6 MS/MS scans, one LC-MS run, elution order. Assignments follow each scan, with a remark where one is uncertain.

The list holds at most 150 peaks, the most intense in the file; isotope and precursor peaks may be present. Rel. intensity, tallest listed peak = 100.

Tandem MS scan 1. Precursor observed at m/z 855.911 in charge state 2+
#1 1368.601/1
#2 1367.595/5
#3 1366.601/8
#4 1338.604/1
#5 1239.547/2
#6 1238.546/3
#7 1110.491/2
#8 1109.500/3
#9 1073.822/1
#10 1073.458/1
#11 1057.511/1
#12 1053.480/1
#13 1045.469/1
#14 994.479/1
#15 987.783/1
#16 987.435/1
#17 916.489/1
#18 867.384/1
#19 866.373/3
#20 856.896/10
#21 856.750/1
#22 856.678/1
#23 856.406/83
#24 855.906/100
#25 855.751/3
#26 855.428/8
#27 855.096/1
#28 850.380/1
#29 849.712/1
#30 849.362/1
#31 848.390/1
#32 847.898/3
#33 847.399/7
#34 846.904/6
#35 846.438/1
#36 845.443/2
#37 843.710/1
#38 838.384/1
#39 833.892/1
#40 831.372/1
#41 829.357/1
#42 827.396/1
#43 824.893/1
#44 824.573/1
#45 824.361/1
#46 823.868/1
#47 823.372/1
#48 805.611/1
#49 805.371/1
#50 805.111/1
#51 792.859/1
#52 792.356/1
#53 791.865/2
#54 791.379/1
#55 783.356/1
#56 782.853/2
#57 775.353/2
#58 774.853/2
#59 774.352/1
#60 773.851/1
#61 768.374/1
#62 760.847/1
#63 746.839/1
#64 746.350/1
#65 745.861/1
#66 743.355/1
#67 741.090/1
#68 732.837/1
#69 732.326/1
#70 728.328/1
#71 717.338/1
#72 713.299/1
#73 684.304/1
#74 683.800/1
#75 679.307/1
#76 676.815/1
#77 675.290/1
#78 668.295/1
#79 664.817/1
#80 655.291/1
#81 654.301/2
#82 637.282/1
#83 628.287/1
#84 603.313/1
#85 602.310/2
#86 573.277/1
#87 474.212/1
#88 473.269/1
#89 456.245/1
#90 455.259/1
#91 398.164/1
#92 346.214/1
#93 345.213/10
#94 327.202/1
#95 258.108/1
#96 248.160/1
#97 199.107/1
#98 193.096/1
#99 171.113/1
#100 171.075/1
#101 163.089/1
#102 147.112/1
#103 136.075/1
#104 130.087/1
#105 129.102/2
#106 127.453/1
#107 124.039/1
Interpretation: GYYNRPDKDEQPTK
Assignment confidence: 0.99
Close rivals: none
PTMs: none
Explained intensity: 82%
Peak labels: y1-H2O = 129.102 | y1-NH3 = 130.087 | imm. Y = 136.075 | y1 = 147.112 | PT-CO internal = 171.113 | a2 = 193.096 | PT internal = 199.107 | y2 = 248.160 | EQ internal = 258.108 | y3-H2O = 327.202 | y3 = 345.213 | y3 isotope = 346.214 | y4-H2O = 455.259 | y4-NH3 = 456.245 | y4 = 473.269 | y5 = 602.310 | y5 isotope = 603.313 | b5-NH3 = 637.282 | b5 = 654.301 | b11-NH3^2 = 675.290 | b11^2 = 683.800 | b11^2 isotope = 684.304 | y6 = 717.338 | b12^2 = 732.326 | y12^2 = 745.861 | b13-H2O^2 = 773.851 | b13-NH3^2 = 774.352 | b13^2 = 782.853 | b13^2 isotope = 783.356 | y13^2 = 827.396 | a7 = 838.384 | y7 = 845.443 | prec-H2O^2 = 846.904 | prec-NH3^2 = 847.399 | prec-NH3^2 isotope = 847.898 | b7-NH3 = 849.362 | prec^2 = 855.906 | prec^2 isotope = 856.406 | b7 = 866.373 | b7 isotope = 867.384 | b8 = 994.479 | y9 = 1057.511 | b9 = 1109.500 | b10 = 1238.546 | b10 isotope = 1239.547 | a11 = 1338.604 | b11 = 1366.601 | b11 isotope = 1367.595 | b11 2nd isotope = 1368.601

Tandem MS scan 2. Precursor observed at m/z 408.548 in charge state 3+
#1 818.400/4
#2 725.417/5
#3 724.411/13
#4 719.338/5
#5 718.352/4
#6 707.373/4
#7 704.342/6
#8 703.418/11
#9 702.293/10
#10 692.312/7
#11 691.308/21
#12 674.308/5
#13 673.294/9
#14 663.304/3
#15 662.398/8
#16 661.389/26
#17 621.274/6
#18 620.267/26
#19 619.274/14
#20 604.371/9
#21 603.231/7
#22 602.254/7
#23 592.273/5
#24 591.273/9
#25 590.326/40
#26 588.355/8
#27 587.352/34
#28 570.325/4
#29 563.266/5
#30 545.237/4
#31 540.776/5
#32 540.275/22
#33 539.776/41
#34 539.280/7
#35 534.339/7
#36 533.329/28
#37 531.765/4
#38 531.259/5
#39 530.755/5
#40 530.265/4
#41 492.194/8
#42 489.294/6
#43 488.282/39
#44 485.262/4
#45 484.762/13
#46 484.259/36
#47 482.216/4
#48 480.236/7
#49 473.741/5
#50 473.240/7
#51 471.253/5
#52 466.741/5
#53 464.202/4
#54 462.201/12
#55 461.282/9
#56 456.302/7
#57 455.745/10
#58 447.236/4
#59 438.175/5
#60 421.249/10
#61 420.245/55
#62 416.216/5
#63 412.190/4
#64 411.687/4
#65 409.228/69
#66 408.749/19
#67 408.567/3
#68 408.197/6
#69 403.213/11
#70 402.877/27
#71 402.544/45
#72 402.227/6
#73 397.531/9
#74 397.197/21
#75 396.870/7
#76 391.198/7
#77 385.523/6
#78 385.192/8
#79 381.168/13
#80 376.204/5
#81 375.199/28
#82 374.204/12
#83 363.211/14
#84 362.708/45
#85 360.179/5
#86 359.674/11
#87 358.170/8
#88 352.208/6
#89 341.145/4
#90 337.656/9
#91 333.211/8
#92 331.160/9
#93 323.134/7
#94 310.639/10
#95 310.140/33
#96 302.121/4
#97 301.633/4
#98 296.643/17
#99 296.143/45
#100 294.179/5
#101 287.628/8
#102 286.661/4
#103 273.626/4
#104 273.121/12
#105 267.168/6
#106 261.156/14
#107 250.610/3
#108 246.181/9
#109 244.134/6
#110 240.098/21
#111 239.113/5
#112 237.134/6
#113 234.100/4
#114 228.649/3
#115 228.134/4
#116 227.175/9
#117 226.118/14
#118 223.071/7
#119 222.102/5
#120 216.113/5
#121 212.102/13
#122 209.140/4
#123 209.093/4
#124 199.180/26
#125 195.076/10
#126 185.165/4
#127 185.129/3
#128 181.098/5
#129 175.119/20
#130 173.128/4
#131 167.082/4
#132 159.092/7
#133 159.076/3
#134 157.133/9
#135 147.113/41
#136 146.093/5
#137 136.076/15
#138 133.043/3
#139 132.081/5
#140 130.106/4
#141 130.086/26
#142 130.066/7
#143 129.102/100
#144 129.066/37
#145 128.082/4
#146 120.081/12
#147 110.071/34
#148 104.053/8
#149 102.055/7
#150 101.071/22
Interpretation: KSDMTGAISSVK
Assignment confidence: 0.99
Close rivals: none
PTMs: none
Explained intensity: 30%
Peak labels: imm. M = 104.053 | y1-H2O = 129.102 | y1-NH3 = 130.086 | y1-H2O isotope = 130.106 | y1 = 147.113 | y2 = 246.181 | y5^2 = 267.168 | b5-H2O^2 = 273.121 | b5-H2O^2 isotope = 273.626 | b6-H2O^2 = 301.633 | b3 = 331.160 | y3 = 333.211 | prec-H2O^3 = 402.544 | prec-H2O^3 isotope = 402.877 | prec-H2O^3 2nd isotope = 403.213 | y4 = 420.245 | y4 isotope = 421.249 | b4 = 462.201 | b11-H2O^2 = 530.265 | b11-NH3^2 = 530.755 | b11-NH3^2 isotope = 531.259 | b11-NH3^2 2nd isotope = 531.765 | y5 = 533.329 | b5-H2O = 545.237 | a6 = 592.273 | b6-H2O = 602.254 | y6 = 604.371 | b6 = 620.267 | b6 isotope = 621.274 | y7 = 661.389 | y7 isotope = 662.398 | b7-H2O = 673.294 | b7 = 691.308 | b7 isotope = 692.312
Apparently also in the isolation window: QQGWHVINNK (3+, m/z 408.55): y2 = 261.156 | y3 = 375.199 | y4 = 488.282 | y5 = 587.352 | y6 = 724.411

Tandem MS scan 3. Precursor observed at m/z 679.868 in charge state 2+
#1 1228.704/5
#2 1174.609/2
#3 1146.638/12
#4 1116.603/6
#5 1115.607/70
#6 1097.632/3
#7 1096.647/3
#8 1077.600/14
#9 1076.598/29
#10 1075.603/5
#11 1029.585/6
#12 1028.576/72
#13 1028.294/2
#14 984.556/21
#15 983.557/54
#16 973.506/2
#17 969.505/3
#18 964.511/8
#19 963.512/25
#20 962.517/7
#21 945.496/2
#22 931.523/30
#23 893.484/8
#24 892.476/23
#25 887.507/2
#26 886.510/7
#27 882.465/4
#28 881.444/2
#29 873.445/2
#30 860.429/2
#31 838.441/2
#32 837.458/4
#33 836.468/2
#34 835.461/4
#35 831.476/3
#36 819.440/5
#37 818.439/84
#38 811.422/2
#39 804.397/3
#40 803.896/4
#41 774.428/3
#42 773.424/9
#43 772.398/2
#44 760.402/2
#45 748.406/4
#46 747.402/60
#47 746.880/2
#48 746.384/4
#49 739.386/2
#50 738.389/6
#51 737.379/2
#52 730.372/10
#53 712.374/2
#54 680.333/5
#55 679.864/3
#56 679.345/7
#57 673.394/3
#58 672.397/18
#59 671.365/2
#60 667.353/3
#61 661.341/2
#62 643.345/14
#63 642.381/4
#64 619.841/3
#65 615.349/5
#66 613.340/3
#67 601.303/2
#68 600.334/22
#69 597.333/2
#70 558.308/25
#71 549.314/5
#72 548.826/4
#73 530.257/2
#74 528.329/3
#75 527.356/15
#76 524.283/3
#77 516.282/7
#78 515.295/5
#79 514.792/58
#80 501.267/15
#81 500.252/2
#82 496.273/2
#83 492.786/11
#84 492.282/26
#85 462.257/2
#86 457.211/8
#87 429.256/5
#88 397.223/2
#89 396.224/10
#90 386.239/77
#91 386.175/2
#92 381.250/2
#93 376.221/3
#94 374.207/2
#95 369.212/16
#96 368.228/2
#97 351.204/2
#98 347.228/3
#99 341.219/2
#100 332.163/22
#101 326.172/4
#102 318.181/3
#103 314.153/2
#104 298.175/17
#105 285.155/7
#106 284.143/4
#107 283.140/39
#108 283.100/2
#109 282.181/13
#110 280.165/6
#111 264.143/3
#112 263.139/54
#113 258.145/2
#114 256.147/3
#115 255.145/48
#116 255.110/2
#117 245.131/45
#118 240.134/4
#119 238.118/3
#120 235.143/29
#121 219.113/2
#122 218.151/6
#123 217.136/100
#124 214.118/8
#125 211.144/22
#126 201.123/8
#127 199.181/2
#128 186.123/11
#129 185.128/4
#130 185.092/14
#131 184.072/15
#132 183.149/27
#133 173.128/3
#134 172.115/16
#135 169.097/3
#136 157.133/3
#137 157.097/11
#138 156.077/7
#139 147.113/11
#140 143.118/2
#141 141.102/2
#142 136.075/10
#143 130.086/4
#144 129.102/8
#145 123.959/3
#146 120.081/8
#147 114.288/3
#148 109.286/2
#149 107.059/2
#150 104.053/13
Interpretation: no reliable match
Some peaks fit a peptide that may have been co-isolated: MISPLAFVDPAAK (2+, m/z 680.37): y1 = 147.113 | y2 = 218.151 | b2 = 245.131 | b3 = 332.163 | y4 = 386.239 | y5 = 501.267 | y6 = 600.334 | b6 = 613.340 | y7 = 747.402 | b7 = 760.402 | y8 = 818.439 | y9 = 931.523 | y10 = 1028.576 | y11 = 1115.607

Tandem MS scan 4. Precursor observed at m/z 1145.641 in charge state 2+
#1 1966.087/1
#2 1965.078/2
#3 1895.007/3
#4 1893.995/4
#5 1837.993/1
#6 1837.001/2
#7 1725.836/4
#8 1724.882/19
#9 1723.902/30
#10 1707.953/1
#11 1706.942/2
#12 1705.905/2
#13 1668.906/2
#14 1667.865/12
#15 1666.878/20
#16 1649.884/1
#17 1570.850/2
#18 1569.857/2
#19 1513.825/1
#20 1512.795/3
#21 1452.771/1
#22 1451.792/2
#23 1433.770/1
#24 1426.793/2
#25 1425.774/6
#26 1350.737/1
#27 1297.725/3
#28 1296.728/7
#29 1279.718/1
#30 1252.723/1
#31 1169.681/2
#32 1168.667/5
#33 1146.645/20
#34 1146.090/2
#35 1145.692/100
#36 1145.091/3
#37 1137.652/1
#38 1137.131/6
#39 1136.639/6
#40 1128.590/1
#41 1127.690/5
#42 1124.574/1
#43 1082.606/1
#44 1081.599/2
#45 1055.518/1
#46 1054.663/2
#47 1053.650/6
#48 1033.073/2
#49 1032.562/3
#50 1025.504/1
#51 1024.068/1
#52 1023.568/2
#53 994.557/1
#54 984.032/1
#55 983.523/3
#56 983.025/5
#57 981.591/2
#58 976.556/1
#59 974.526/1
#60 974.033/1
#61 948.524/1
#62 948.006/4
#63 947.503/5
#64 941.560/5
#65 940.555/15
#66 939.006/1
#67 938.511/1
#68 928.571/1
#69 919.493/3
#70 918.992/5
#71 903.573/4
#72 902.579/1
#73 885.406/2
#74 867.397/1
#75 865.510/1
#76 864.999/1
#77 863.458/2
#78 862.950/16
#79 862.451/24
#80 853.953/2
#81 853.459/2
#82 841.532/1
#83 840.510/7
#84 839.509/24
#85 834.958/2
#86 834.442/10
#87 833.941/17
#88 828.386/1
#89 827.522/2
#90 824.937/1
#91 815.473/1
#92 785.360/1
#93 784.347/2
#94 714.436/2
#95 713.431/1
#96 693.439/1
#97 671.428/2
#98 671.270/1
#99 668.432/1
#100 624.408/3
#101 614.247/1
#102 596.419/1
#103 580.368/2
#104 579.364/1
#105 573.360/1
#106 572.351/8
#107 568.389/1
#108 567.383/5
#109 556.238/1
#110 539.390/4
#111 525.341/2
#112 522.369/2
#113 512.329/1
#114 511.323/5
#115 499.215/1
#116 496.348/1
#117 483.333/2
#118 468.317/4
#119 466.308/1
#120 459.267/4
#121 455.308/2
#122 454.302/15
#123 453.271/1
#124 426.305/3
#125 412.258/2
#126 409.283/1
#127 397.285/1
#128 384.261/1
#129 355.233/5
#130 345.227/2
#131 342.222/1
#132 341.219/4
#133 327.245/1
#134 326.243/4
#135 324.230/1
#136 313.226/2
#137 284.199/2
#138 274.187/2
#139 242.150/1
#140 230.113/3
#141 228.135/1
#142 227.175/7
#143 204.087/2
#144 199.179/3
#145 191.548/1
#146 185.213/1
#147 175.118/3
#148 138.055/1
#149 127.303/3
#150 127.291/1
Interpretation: IIVAGIGPGSEQDITPAVLNAVR
Assignment confidence: 0.99
Close rivals: none
PTMs: none
Explained intensity: 56%
Peak labels: y1 = 175.118 | a2 = 199.179 | b2 = 227.175 | LN internal = 228.135 | AGI internal = 242.150 | y2 = 274.187 | IVA internal = 284.199 | b3 = 326.243 | b3 isotope = 327.245 | IVAG internal = 341.219 | IVAG internal isotope = 342.222 | y3 = 345.227 | b4 = 397.285 | a5 = 426.305 | b5 = 454.302 | b5 isotope = 455.308 | y4 = 459.267 | PGSEQ internal = 499.215 | a6 = 539.390 | b6 = 567.383 | b6 isotope = 568.389 | y5 = 572.351 | b7 = 624.408 | y6 = 671.428 | y16-H2O^2 = 824.937 | y16^2 = 833.941 | y16^2 isotope = 834.442 | y8 = 839.509 | y8 isotope = 840.510 | y17-H2O^2 = 853.459 | y17-H2O^2 isotope = 853.953 | y17^2 = 862.451 | y17^2 isotope = 862.950 | y17^2 2nd isotope = 863.458 | b10 = 865.510 | y18^2 = 918.992 | y18^2 isotope = 919.493 | y19-H2O^2 = 938.511 | y19-H2O^2 isotope = 939.006 | y9 = 940.555 | y9 isotope = 941.560 | y19^2 = 947.503 | y19^2 isotope = 948.006 | y20-H2O^2 = 974.033 | b11-H2O = 976.556 | y20^2 = 983.025 | y20^2 isotope = 983.523 | y20^2 2nd isotope = 984.032 | b11 = 994.557 | y21-H2O^2 = 1023.568 | y21-H2O^2 isotope = 1024.068 | y21^2 = 1032.562 | y10 = 1053.650 | y10 isotope = 1054.663 | prec-H2O^2 = 1136.639 | prec-H2O^2 isotope = 1137.131 | y11 = 1168.667 | y12-NH3 = 1279.718 | y12 = 1296.728 | y12 isotope = 1297.725 | b14 = 1350.737 | y13 = 1425.774 | b15-H2O = 1433.770 | b15 = 1451.792 | y14 = 1512.795 | y16 = 1666.878 | y17-H2O = 1705.905 | y17 = 1723.902 | y18 = 1837.001 | y18 isotope = 1837.993 | y19 = 1893.995 | y19 isotope = 1895.007

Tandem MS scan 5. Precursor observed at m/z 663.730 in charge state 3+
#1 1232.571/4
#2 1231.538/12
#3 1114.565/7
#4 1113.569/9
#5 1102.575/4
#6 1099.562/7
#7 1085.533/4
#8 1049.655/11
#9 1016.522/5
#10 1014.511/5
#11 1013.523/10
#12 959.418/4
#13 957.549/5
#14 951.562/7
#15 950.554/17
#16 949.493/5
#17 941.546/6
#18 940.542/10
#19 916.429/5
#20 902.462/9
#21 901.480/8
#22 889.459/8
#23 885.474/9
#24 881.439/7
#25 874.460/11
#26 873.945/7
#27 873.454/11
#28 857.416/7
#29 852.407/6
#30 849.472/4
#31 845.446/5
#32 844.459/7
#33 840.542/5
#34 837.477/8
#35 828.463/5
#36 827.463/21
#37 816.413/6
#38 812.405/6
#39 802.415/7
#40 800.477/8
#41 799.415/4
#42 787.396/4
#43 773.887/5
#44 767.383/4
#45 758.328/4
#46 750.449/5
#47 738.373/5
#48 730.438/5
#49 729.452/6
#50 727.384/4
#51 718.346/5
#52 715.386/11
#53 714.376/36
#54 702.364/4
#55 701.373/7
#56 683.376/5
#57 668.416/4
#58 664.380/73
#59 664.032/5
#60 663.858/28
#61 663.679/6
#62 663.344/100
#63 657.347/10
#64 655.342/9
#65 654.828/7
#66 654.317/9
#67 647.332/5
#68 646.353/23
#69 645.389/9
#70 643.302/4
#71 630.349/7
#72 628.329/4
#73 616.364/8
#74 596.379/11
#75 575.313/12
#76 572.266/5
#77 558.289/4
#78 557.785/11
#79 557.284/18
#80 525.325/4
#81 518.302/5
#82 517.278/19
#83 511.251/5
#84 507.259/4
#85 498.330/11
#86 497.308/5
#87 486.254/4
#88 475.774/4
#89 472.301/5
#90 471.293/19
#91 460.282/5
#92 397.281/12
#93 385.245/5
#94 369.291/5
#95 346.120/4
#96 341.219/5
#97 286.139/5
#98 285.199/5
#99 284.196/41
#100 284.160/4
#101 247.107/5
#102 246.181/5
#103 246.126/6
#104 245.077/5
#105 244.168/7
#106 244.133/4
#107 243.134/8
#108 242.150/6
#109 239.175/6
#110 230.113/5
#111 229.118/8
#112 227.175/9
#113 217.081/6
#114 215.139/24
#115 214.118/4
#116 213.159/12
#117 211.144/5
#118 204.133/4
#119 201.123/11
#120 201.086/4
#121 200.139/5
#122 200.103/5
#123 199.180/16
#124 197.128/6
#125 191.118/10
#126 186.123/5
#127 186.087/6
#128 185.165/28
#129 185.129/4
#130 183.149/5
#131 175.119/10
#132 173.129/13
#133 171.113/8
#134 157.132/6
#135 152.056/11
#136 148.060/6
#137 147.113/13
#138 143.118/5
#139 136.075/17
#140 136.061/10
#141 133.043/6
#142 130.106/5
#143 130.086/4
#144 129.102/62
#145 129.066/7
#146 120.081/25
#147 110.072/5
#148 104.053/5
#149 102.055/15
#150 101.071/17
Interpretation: VLGGGLVPGSLVLIGGEPGIGK
Assignment confidence: 0.99
Close rivals: none
PTMs: none
Explained intensity: 25%
Peak labels: imm. E = 102.055 | y1-H2O = 129.102 | y1-NH3 = 130.086 | y1-H2O isotope = 130.106 | y1 = 147.113 | a2 = 185.165 | y2-H2O = 186.123 | y2 = 204.133 | b2 = 213.159 | LIG internal = 284.196 | LIG internal isotope = 285.199 | LIGG internal = 341.219 | y5 = 471.293 | y5 isotope = 472.301 | b6 = 497.308 | b7 = 596.379 | y7 = 657.347 | y8 = 714.376 | b9 = 750.449 | y9 = 827.463 | y9 isotope = 828.463 | b10 = 837.477 | y10 = 940.542 | y10 isotope = 941.546 | b11 = 950.554 | b11 isotope = 951.562

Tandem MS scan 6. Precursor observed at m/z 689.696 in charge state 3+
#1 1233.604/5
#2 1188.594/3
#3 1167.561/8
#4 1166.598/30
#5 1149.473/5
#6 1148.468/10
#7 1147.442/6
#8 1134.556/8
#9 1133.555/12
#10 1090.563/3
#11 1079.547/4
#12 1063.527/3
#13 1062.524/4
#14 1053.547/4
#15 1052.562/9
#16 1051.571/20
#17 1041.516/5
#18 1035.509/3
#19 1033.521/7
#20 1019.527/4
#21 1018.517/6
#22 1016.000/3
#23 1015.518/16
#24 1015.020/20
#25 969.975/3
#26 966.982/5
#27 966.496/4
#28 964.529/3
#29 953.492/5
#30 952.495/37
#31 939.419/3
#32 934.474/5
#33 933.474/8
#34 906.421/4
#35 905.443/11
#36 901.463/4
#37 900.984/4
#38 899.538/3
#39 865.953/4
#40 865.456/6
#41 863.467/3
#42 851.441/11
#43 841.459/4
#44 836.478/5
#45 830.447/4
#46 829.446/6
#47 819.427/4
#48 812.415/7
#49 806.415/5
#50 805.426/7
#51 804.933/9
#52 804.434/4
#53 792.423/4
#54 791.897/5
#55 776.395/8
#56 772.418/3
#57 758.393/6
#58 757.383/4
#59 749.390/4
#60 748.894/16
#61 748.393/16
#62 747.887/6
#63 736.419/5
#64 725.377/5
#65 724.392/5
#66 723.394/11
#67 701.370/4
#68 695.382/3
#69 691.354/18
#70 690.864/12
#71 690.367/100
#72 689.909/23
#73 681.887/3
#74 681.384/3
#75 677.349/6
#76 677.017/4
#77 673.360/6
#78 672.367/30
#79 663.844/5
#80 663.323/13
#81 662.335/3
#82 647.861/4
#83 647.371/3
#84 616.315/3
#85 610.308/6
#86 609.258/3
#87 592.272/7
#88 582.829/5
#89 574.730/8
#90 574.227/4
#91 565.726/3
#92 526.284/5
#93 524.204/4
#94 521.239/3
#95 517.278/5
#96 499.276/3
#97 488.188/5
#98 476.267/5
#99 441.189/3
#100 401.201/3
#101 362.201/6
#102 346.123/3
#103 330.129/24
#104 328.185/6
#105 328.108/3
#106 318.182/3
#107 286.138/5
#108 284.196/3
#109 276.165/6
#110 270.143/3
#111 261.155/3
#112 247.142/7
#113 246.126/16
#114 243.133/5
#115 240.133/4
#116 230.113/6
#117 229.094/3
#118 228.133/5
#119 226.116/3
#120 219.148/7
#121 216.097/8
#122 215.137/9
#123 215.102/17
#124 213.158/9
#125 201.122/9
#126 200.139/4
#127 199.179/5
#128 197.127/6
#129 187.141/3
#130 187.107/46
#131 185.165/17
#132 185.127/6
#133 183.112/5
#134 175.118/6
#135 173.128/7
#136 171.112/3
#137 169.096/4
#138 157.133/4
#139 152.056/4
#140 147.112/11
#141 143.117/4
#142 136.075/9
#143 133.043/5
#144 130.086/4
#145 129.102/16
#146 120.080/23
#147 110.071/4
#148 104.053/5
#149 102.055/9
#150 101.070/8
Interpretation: VTGSGGVRHTVILDRENEK
Assignment confidence: 0.40
Close rivals: something unlisted, 0.60
Peak labels: imm. E = 102.055 | imm. H = 110.071 | y1-H2O = 129.102 | y1-NH3 = 130.086 | y1 = 147.112 | a2 = 173.128 | b2-H2O = 183.112 | b2 = 201.122 | b3-H2O = 240.133 | b11-H2O^2 = 517.278 | b11^2 = 526.284 | b12^2 = 582.829 | y11^2 = 677.349 | y13^2 = 804.933 | b9 = 851.441 | b10 = 952.495 | b10 isotope = 953.492 | b11 = 1051.571
Apparently also in the isolation window: RPMPQLISQIELAAMQDK (3+, m/z 690.36): y4 = 521.239 | y5 = 592.272 | b5 = 610.308 | b6 = 723.394 | y7 = 776.395 | b7 = 836.478 | y8 = 905.443 | y9 = 1018.517 | y11 = 1233.604

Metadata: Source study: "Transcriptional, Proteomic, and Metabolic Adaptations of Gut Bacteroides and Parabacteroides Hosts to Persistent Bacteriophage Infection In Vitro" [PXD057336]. Digestion enzyme: trypsin. Precursors were fragmented using HCD; instrument: Orbitrap Exploris 480.